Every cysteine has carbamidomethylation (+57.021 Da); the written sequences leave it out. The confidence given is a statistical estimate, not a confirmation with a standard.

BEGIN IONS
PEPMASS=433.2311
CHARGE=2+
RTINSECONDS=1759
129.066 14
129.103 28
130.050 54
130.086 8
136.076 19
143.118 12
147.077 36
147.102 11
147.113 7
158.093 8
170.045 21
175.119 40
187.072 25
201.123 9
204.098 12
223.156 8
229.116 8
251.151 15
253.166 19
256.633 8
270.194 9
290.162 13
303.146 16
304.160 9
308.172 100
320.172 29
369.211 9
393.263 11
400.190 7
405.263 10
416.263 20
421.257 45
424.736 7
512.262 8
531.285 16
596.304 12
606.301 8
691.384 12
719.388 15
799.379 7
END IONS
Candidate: AVHLPSGGQ
Confidence in the match: 98%
Monoisotopic mass: 864.4454 Da
Bond coverage: 4 of 8
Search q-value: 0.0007
Species: Homo sapiens
Observed mass: 864.448 Da
Assignments: 147.077 -> y1 | 204.098 -> y2 | 308.172 -> b3 | 421.257 -> b4 | 719.388 -> b8 | 129.066 -> y1-H2O | 130.050 -> y1-NH3 | 187.072 -> y2-NH3 | 290.162 -> b3-H2O | 143.118 -> a2 | 393.263 -> a4 | 223.156 -> internal HL-CO | 251.151 -> internal HL

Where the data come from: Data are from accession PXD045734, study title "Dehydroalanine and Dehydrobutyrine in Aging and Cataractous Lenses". This one is from Homo sapiens. Sample details: material: lens fiber cells; extract: urea-insoluble fraction; lens region: cortex. Digest: trypsin. These are HCD spectra acquired on Q Exactive.